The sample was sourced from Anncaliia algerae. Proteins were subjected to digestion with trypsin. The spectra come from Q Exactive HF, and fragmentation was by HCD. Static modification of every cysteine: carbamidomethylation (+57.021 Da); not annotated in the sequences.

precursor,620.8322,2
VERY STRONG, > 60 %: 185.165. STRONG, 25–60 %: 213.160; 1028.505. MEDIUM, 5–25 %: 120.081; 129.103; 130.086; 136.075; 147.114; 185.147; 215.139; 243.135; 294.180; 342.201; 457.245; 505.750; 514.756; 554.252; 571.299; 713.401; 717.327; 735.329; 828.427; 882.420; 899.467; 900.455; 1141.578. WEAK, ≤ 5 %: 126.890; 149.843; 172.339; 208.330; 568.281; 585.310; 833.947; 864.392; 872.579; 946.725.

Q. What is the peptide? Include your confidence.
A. VLEADKQYFK - secure

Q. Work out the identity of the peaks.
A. immonium F = 120.081, y1-H2O = 129.103, y1-NH3 = 130.086, immonium Y = 136.075, y1 = 147.114, a2 = 185.165, b2 = 213.160, internal LE-CO = 215.139, internal LE = 243.135, y2 = 294.180, b3 = 342.201, y3 = 457.245, y8-H2O^2+ = 505.750, y8^2+ = 514.756, y4-NH3 = 568.281, y9^2+ = 571.299, y4 = 585.310, y5 = 713.401, y6 = 828.427, y7 = 899.467, y8 = 1028.505, y9 = 1141.578